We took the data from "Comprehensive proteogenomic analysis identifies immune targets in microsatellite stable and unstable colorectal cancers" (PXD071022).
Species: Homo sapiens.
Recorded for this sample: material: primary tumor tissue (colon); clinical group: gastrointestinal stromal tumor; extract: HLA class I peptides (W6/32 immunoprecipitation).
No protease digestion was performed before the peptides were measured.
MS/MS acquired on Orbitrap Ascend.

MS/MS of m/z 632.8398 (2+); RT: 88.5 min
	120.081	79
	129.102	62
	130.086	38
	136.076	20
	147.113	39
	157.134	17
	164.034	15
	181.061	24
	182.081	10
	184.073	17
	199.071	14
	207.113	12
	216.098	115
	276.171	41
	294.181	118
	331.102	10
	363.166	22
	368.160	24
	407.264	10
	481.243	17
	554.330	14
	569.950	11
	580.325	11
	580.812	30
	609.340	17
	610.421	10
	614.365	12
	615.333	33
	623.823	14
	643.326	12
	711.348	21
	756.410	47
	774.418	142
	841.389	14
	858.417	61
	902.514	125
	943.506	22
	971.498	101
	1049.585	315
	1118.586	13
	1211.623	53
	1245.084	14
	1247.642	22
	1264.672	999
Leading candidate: SQFKGYFIFK
Match probability: 99%
Mass error: -0.1 ppm; Bonds covered: 7 of 9; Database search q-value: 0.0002; Protein match: Serine/threonine-protein phosphatase 4 regulatory subunit 2 (PPP4R2, Q9NY27); Organism: Homo sapiens; Observed mass: 1263.665 Da; Order not fixed by the main ion series: S1-Q2, G5-Y6
Marked peaks:
	120.081	79 <imm. F>
	129.102	62 <y1-H2O>
	130.086	38 <y1-NH3>
	136.076	20 <imm. Y>
	147.113	39 <y1>
	157.134	17 <n/a>
	164.034	15 <n/a>
	181.061	24 <n/a>
	182.081	10 <n/a>
	184.073	17 <n/a>
	199.071	14 <b2-NH3>
	207.113	12 <n/a>
	216.098	115 <b2>
	276.171	41 <y2-H2O>
	294.181	118 <y2>
	331.102	10 <n/a>
	363.166	22 <b3>
	368.160	24 <internal GYF>
	407.264	10 <y3>
	481.243	17 <internal GYFI>
	554.330	14 <y4>
	569.950	11 <n/a>
	580.325	11 <n/a>
	580.812	30 <y9-NH3(2+)>
	609.340	17 <n/a>
	610.421	10 <n/a>
	614.365	12 <n/a>
	615.333	33 <n/a>
	623.823	14 <n/a>
	643.326	12 <n/a>
	711.348	21 <b6>
	756.410	47 <n/a>
	774.418	142 <y6>
	841.389	14 <b7-NH3>
	858.417	61 <b7>
	902.514	125 <y7>
	943.506	22 <a8>
	971.498	101 <b8>
	1049.585	315 <y8>
	1118.586	13 <n/a>
	1211.623	53 <n/a>
	1245.084	14 <n/a>
	1247.642	22 <n/a>
	1264.672	999 <precursor>